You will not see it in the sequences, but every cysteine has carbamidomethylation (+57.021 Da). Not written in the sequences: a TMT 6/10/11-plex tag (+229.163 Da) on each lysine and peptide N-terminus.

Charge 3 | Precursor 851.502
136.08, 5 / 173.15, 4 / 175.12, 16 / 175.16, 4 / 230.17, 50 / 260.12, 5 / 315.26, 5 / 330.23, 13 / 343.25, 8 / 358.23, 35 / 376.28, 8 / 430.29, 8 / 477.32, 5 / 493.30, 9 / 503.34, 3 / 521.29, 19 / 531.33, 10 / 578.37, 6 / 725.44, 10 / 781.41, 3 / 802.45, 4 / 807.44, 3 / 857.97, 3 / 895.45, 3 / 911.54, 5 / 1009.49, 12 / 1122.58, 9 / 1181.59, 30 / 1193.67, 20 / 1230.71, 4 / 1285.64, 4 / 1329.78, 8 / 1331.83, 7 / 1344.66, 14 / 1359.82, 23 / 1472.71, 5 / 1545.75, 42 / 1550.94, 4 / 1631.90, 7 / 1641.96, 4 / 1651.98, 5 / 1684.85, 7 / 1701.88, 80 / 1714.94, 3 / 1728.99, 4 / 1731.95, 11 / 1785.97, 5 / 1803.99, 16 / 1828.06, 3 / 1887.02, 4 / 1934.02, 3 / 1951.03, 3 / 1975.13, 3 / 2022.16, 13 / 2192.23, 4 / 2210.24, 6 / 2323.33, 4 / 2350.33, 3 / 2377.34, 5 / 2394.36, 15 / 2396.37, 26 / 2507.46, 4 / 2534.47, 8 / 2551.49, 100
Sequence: LSTPSSVTKPANSVFTTK (prob. 99%)
PTMs: only the fixed ones
Elemental formula: C106[13C]12H197N24[15N]3O34
Bond coverage: 13 of 17
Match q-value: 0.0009
Protein match: Zinc finger CCCH-type antiviral protein 1 (ZC3HAV1, Q7Z2W4)
Protein's organism: Homo sapiens
Matched peaks: {"whole tag": 230.17, "a1": 315.26, "b1": 343.25, "y1": 376.28, "b2": 430.29, "y2": 477.32, "a3": 503.34, "b3": 531.33, "y3": 578.37, "y4": 725.44, "b6": 802.45, "y6": 911.54, "y9": 1193.67, "a9": 1331.83, "b9": 1359.82, "y10": 1550.94, "b12": 1641.96, "y11": 1651.98, "b13": 1728.99, "b14": 1828.06, "b15": 1975.13, "y15": 2022.16, "y17-H2O": 2192.23, "y17": 2210.24}

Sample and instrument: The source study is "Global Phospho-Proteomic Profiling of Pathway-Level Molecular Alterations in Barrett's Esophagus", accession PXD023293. Sampled organism(s): Homo sapiens. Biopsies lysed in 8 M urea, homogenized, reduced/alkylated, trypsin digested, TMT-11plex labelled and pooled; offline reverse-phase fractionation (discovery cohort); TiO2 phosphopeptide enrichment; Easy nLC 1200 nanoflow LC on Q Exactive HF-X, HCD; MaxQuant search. Recorded for this sample: material: esophageal biopsy; multiplexed: Barrett's esophagus, paired adjacent normal and non-Barrett's control biopsies. The peptides come from proteins digested with trypsin. Measured on Q Exactive HF-X. Where isotope peaks gave a fragment's charge, it was converted to its singly charged m/z.